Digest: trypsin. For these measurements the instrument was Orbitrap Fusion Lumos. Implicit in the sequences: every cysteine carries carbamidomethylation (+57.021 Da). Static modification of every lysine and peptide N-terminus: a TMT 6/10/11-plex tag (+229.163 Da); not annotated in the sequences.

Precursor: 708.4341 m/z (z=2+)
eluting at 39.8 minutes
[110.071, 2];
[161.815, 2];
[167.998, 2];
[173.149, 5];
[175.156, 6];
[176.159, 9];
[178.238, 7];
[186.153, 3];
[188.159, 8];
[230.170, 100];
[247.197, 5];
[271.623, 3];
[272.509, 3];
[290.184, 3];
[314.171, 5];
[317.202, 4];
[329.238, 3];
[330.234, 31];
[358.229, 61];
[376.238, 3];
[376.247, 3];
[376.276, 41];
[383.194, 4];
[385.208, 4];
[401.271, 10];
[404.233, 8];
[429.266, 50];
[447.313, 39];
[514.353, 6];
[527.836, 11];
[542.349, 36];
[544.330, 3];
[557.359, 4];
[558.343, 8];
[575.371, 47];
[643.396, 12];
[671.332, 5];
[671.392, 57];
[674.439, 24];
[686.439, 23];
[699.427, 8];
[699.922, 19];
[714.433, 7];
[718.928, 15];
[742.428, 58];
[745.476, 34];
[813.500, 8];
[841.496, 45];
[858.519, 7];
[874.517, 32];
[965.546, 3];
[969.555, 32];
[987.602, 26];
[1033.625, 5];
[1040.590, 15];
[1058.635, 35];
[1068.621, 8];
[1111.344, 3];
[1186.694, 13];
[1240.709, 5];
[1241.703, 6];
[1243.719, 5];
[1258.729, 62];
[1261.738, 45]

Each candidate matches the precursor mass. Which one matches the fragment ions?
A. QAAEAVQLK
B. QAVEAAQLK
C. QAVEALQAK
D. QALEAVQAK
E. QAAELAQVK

Option: D; peptide: QALEAVQAK. b and y ions that find a matching peak: 6 for A, 6 for B, 10 for C, 16 for D and 8 for E.

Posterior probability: 99%
Assignments:
- y1, 376.276
- y2, 447.313
- y3, 575.371
- y4, 674.439
- y5, 745.476
- y6, 874.517
- y7, 987.602
- y8, 1058.635
- b1, 358.229
- b2, 429.266
- b3, 542.349
- b4, 671.392
- b5, 742.428
- b6, 841.496
- b7, 969.555
- b8, 1040.590
- y3-H2O, 557.359
- y3-NH3, 558.343
- a1, 330.234
- a2, 401.271
- a3, 514.353
- a4, 643.396
- a5, 714.433
- a6, 813.500
- parent-H2O 2+, 699.427
- parent-NH3 2+, 699.922
- int ALE, 314.171
- int ALEA, 385.208
- whole tag, 230.170